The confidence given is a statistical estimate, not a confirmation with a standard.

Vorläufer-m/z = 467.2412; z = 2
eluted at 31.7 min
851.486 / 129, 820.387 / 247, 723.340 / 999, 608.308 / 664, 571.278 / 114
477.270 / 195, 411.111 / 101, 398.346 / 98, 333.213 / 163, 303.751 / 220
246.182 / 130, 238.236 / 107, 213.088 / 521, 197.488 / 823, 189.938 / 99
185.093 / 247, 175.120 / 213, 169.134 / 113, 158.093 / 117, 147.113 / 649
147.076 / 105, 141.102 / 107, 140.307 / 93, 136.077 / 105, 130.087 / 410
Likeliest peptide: IPDMSGSVK
Assignment confidence: high
Alternative assignments: n/a
Molecular formula: C39H68N10O14S | Theoretical neutral mass: 932.4637 Da | Precursor mass error: +4.4 ppm | Matched intensity: 62% | Protein: Bactericidal permeability-increasing protein (BPI, A0A3Q2KYS2) | Taxon: Equus caballus
Ions assigned:
130.087: y1-NH3
147.113: y1
185.093: int. PD-CO
213.088: int. PD
246.182: y2
333.213: y3
477.270: y5
608.308: y6
723.340: y7
820.387: y8

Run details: The sample was sourced from Equus caballus. Sample conditions: material: dental pulp of cheek tooth; extract: guanidine hydrochloride extract. Proteins were proteolysed with trypsin. Run on Q Exactive HF.